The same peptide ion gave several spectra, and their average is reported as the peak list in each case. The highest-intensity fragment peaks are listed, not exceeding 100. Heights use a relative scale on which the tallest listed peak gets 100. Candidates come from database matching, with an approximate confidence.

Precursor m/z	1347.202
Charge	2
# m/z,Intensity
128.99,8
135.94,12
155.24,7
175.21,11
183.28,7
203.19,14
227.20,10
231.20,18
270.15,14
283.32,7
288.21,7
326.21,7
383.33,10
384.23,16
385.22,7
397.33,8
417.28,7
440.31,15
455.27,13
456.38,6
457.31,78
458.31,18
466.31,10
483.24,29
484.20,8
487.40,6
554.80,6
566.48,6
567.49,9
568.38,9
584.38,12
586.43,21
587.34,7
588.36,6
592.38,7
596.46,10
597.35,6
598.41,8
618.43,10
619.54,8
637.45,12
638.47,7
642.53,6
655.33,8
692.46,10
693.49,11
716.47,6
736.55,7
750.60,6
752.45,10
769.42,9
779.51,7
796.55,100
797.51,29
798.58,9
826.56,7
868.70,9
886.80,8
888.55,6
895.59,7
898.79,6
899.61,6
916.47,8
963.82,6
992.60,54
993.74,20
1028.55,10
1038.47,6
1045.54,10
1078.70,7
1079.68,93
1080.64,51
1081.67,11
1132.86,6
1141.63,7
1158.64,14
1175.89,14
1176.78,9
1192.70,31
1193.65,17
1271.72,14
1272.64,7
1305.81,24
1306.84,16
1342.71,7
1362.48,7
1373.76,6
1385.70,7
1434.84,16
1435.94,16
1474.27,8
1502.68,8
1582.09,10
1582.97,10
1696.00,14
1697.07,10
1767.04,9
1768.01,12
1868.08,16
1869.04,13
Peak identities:
m/z 175.21: y1
m/z 457.31: y4
m/z 586.43: y5
m/z 796.55: y7
m/z 895.59: y8
m/z 992.60: y9
m/z 1079.68: y10
m/z 1192.70: y11
m/z 1305.81: y12
m/z 1434.84: y13
m/z 1696.00: y15
m/z 1767.04: y16
m/z 1868.08: y17
m/z 1175.89: y22(2+)
m/z 231.20: b2
m/z 826.56: b8
m/z 440.31: y4-NH3
m/z 779.51: y7-NH3
m/z 326.21: b3-H2O
m/z 203.19: a2
m/z 899.61: a9
m/z 458.31: y4+i
m/z 587.34: y5+i
m/z 797.51: y7+i
m/z 993.74: y9+i
m/z 1080.64: y10+i
m/z 1193.65: y11+i
m/z 1306.84: y12+i
m/z 1435.94: y13+i
m/z 1697.07: y15+i
m/z 1768.01: y16+i
m/z 1869.04: y17+i
Peptide call: MVLPGDNVTANFELISPVPLEPGQR (high, 99%)
Modifications: none

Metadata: Sample: Zea mays. Fragmentation used: HCD. Fragment m/z values are accurate only to about 0.5.